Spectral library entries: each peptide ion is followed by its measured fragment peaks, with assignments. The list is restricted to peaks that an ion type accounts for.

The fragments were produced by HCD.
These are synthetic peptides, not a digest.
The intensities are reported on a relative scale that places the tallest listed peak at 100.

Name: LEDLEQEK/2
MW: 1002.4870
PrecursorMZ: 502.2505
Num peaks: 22
129.10 1 y1-H2O
147.11 3 y1
215.14 44 a2
243.13 44 b2
276.16 3 y2
340.15 1 b3-H2O
358.16 12 b3
386.20 1 y3-H2O
387.19 1 y3-NH3
404.21 5 y3
443.25 2 a4
471.24 1 b4
493.25 5 prec-H2O^2+
515.25 2 y4-H2O
533.26 11 y4
600.29 1 b5
646.34 12 y5
743.36 1 y6-H2O
761.37 100 y6
857.39 1 b7
872.40 5 y7-H2O
890.41 31 y7
Conf.: 99%

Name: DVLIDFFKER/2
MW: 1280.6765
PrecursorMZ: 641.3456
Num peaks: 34
120.08 1 imm(F)
175.12 10 y1
187.11 39 a2
199.18 8 internal-LI-CO
215.10 66 b2
227.18 5 internal-LI
229.12 1 internal-ID
300.19 2 a3
304.16 6 y2
328.19 74 b3
342.20 9 internal-LID
363.70 2 y5^2+
413.28 2 a4
421.22 8 y6^2+
432.26 8 y3
441.27 8 b4
477.76 35 y7^2+
525.29 1 y8-H2O^2+
525.79 2 y8-NH3^2+
534.30 100 y8^2+
556.30 4 b5
579.33 15 y4
583.83 15 y9^2+
632.35 8 prec-H2O^2+
632.84 14 prec-NH3^2+
703.37 2 b6
726.39 32 y5
823.42 2 y6-H2O
841.42 100 y6
850.44 1 b7
936.50 1 y7-H2O
954.50 67 y7
1067.59 32 y8
1107.56 3 b9
Conf.: 99%